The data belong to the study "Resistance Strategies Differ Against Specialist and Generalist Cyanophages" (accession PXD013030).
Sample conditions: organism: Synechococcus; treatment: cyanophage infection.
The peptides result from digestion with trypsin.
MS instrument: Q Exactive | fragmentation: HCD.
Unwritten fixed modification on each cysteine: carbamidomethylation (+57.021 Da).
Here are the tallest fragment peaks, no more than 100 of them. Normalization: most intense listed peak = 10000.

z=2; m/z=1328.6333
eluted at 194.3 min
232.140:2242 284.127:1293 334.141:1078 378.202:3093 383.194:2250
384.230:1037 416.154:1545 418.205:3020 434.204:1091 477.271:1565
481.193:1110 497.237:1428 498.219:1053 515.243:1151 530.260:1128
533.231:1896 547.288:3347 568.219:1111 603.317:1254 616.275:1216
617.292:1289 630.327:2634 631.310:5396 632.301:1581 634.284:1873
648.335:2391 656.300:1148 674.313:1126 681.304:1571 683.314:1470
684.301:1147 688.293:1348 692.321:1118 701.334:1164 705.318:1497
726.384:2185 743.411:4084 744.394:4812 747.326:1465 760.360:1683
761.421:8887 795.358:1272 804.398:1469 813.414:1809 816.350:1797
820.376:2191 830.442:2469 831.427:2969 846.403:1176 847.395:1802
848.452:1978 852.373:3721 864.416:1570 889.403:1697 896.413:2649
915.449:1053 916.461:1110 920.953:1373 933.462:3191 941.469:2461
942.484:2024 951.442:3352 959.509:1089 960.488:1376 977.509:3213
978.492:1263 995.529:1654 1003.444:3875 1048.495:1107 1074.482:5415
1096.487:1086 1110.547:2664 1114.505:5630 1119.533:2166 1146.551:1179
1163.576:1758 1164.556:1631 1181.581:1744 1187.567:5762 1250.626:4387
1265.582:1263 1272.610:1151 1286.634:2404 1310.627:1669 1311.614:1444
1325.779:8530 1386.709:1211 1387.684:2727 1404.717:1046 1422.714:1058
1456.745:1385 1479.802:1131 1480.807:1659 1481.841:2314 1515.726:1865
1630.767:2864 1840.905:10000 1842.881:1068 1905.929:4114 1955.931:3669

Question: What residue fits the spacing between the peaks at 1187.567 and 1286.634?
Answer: Between the peaks lies a gap of 99.067, matching valine (V), for which the residue mass is 99.068.

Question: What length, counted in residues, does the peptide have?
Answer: Residues: 24.

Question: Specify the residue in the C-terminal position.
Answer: R, arginine.

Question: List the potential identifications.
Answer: EATVNWDPIDQTVLANEQVDADGR (firm)

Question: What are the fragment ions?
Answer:
ion	m/z
y2	232.14
b3-H2O	284.13
b4-H2O	383.19
internal-NWD	416.15
y4	418.21
b5-H2O	497.24
b5-NH3	498.22
b5	515.24
y5	533.23
y6	632.30
b6-H2O	683.31
b6-NH3	684.30
y7	760.36
b7	816.35
y8	889.40
y17(2+)	920.95
y9	1003.44
y10	1074.48
y20-H2O(2+)	1119.53
y11	1187.57
y12	1286.63
y13	1387.68
y15	1630.77
y17	1840.91
y18	1955.93

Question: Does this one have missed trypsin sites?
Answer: Missed cleavages: none.